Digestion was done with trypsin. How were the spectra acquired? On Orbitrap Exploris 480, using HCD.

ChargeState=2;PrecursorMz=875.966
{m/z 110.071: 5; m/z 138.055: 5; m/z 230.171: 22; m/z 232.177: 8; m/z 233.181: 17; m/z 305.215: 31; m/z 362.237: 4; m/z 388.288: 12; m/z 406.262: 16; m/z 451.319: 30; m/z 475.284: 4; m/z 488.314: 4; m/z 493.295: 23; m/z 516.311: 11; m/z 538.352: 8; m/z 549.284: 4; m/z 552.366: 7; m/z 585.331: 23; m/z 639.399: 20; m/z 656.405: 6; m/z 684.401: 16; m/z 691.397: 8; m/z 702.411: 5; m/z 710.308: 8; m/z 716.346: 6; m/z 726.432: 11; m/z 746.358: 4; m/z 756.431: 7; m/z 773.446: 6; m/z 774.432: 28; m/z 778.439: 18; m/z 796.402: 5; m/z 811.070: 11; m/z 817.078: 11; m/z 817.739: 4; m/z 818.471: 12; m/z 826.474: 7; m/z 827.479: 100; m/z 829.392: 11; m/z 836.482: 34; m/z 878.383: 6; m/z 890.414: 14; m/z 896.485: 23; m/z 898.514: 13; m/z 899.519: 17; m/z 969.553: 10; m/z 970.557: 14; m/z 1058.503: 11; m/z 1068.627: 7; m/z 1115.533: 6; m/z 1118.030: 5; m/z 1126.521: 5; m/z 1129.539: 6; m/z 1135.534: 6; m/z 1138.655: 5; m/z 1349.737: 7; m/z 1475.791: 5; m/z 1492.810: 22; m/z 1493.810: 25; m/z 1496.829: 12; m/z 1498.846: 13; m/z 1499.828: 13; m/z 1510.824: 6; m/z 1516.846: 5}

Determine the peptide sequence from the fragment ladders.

Taking the precursor at m/z 875.966 with its charge of 2+, we get a neutral mass of 1749.917 Da.

With water plus a proton (19.018) as the starting point, the y ladder from the C-terminus reads:
y1 451.319: +432.301 = K(+304.21)
y2 552.366: +101.047 = T
y3 639.399: +87.033 = S
y4 726.432: +87.033 = S
y5 827.479: +101.047 = T
y6 898.514: +71.035 = A
y7 969.553: +71.039 = A
y8 1068.627: +99.074 = V
Going from the last y ion to the whole peptide (MH+): 682.30 = an unassigned stretch

That gives [682.30 Da]VAATSSTK[TMTpro]; these steps do not settle the rest.

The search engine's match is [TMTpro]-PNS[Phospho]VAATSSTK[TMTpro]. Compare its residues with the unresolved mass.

[TMTpro]-PNS[Phospho] weighs 682.301, for the gap of 682.30.
The peptide's calculated mass is 1749.916 Da.

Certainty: firm
What each peak is: y1+ at 451.319, y2+ at 552.366, y3+ at 639.399, y4+ at 726.432, y5+ at 827.479, y6+ at 898.514, y7+ at 969.553, y8+ at 1068.627, b2+ at 516.311, b3-H3PO4+ at 585.331, b4-H3PO4+ at 684.401, b6-H3PO4+ at 826.474, a2+ at 488.314, tag ion at 305.215